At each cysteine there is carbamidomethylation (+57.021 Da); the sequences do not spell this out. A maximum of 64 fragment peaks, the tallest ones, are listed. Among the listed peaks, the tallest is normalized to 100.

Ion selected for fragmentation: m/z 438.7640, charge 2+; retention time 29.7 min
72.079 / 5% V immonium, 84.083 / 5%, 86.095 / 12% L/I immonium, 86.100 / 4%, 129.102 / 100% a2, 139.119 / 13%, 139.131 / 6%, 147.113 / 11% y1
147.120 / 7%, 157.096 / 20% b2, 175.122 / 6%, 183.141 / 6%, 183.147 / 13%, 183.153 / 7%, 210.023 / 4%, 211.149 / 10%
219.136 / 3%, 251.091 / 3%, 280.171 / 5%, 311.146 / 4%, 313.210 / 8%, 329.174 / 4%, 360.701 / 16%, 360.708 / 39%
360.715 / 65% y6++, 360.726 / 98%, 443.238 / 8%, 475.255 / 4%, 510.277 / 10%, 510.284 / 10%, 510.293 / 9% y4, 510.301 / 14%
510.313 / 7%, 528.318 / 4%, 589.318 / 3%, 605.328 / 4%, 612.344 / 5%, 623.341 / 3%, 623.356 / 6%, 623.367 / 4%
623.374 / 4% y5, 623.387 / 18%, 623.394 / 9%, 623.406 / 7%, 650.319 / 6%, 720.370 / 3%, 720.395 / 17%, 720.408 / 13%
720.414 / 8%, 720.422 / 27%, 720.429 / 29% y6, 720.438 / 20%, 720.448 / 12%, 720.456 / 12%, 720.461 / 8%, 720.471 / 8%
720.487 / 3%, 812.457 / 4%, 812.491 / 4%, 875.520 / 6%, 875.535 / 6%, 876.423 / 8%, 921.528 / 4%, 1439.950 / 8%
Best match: GVPLSYLK
Conf.: probable
Molecular formula: C42H69N9O11
Theoretical neutral mass: 875.5117 Da
Matched intensity: 31%
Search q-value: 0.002
From protein: Epoxide hydrolase (Q8GMH6)
Protein positions: 37-44
Species: Streptomyces globisporus
Precursor neutral mass: 875.513 Da
Residues the ladder does not order: G1-V2, S5-L7

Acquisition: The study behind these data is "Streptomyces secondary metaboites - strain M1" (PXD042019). Organism of origin: Streptomyces globisporus. A Streptomyces globisporus isolate (strain M1) from the rhizosphere of a traditional medicinal plant was characterised as a source of antimicrobial secondary metabolites. Its intracellular proteome from mycelium of a three-day broth culture was profiled by a single label-free shotgun proteomics run. Sample conditions: strain: M1 (rhizosphere isolate); material: mycelium (intracellular proteins); time: 3 days; extract: tryptic/Lys-C peptides of TCA-precipitated protein. The protease here was trypsin. Instrument | TripleTOF 5600.